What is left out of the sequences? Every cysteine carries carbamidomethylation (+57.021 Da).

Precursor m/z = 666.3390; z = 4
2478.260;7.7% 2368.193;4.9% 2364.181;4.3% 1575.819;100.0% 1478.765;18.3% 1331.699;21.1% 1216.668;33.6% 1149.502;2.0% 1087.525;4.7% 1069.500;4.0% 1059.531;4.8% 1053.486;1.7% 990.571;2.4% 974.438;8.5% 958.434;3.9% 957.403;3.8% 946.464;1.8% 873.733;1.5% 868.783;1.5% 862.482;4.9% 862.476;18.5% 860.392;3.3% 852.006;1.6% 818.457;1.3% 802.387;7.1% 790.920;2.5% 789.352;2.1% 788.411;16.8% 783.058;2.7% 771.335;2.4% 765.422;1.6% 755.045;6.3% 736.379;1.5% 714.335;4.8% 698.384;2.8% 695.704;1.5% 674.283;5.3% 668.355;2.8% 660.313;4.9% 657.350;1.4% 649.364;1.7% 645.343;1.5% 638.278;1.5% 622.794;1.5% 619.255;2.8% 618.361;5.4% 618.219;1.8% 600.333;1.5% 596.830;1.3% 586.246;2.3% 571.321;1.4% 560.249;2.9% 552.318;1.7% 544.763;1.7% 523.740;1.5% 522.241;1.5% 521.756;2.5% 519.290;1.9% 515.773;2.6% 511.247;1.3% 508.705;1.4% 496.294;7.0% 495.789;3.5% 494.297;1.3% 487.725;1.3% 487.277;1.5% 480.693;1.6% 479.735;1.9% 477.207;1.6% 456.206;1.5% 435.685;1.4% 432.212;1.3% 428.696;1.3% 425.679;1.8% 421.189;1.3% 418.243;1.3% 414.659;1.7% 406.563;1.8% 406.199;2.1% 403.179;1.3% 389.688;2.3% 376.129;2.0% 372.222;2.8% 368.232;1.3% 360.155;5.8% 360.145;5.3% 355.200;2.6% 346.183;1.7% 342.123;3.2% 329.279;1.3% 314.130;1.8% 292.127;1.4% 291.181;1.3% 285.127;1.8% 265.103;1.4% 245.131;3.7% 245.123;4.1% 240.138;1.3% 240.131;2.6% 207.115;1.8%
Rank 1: ANITCNKN[Deamidated]GIPFDPEKPFVTSGVR 0.90
Mods: deamidation on N8
Elemental formula: C117H184N32O37S
Calculated monoisotopic mass: 2661.3221 Da
Precursor error: +1.8 ppm
Matched intensity: 66%
Bond coverage: 16 of 23
Source protein: Serine hydroxymethyltransferase (glyA, Q57DY5)
Residues: 351-374
Organism: Brucella abortus
Measured neutral mass: 2661.327 Da
Order not fixed by the main ion series: A1-I3, N8-G9, P14-E15, S21-R24
Peak assignments:
245.131 internal PF
355.200 internal PEK
360.155 internal PFD
376.129 internal TCN
403.179 internal CNK
418.243 y4+
487.277 y9-NH3++
487.725 b9++
495.789 y9++
519.290 y5+
560.249 b5+
600.333 y11-NH3++
618.361 y6+
657.350 y12-H2O++
674.283 b6+
698.384 internal PEKPFV
755.045 y20+++
765.422 y7+
788.411 y14++
802.387 b7+
862.476 y8+
957.403 b9-NH3+
974.438 b9+
990.571 y9+
1059.531 a10+
1069.500 b10-H2O+
1087.525 b10+
1216.668 y11+
1331.699 y12+
1478.765 y13+
1575.819 y14+
2364.181 y21+

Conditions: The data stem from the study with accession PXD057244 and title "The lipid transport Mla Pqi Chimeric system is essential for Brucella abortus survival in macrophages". The sample under study is from Brucella abortus. Sample details: material: cell lysate; extract: Strep-tag affinity pull-down of MpcA (MagStrep XT beads). Proteins were subjected to digestion with trypsin. Mass spectrometer: timsTOF Pro.